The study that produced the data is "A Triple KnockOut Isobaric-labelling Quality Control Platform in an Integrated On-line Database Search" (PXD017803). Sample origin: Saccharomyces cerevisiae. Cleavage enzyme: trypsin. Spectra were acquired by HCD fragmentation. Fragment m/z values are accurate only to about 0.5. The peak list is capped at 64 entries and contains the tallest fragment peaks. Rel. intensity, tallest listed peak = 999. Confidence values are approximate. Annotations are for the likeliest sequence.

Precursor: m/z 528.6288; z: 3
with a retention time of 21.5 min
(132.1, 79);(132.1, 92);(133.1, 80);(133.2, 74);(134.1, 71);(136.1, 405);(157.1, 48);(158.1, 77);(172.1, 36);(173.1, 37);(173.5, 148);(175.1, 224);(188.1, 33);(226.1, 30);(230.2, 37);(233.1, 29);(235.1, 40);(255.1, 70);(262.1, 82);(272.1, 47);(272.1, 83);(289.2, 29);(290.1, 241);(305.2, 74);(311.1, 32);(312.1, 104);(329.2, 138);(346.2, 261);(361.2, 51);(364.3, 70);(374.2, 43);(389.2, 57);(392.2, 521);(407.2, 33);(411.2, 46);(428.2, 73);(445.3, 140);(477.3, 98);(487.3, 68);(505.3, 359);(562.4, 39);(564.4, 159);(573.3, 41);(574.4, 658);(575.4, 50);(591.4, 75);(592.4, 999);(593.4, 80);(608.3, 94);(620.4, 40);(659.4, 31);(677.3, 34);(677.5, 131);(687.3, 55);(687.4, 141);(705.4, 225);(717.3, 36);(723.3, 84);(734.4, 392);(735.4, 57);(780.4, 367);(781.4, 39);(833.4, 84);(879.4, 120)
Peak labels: 175.1 [y1]; 312.1 [y2]; 574.4 [y4]; 687.4 [y5]; 392.2 [b1]; 505.3 [b2]; 705.4 [b9++]; 158.1 [y1-NH3]; 487.3 [b2-H2O]; 879.4 [b5-H2O]; 364.3 [a1]; 477.3 [a2]; 608.3 [a3]; 136.1 [immonium Y]; 575.4 [y4 isotope]
Likeliest peptide: (+304.21)-SIMNFLVYHR
Posterior probability: 90%
Other contenders: none
Elemental formula: C66[13C]7H114N19[15N]O17S | Mass error: +3.1 ppm | Share of listed intensity explained: 39% | Backbone bonds with an ion: 6 of 9 | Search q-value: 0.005 | Protein: Long-chain-fatty-acid--CoA ligase 2 (FAA2, P39518) | Protein positions: 437-446 | Neutral mass: 1582.865 Da